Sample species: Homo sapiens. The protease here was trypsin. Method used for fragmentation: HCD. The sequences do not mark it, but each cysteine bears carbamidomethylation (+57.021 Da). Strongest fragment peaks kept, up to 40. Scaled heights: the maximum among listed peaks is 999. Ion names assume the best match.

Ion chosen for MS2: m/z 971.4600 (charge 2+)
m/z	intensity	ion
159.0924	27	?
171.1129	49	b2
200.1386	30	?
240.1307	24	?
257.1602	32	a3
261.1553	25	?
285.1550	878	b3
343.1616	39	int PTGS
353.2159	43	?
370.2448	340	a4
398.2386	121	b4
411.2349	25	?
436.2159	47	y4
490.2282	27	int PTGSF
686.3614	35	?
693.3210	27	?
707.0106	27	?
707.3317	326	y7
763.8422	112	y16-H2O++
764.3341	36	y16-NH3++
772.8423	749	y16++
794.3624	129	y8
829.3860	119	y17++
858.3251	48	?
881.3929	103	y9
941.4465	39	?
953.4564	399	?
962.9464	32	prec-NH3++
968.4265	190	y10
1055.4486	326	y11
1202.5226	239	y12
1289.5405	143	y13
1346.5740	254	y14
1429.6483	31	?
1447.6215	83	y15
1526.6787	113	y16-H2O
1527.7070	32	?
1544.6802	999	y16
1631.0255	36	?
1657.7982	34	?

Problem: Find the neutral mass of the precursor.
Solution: 1940.905 Da, obtained as 2 × (m/z − 1.00728).

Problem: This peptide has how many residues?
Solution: 20 amino acid residues.

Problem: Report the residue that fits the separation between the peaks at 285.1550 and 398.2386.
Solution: The spacing of 113.0836 matches leucine or isoleucine (L/I), whose residue mass is 113.0841.

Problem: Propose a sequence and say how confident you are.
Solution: LGNLPTGSFSSSSPSSSSSR [99%]

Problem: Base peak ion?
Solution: mz=1544.6802; ion=y16; description=the last 16 residues (PTGSFSSSSPSSSSSR), charge 1+

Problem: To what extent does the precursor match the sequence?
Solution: The error is -1.1 ppm, given a calculated m/z of 971.4611.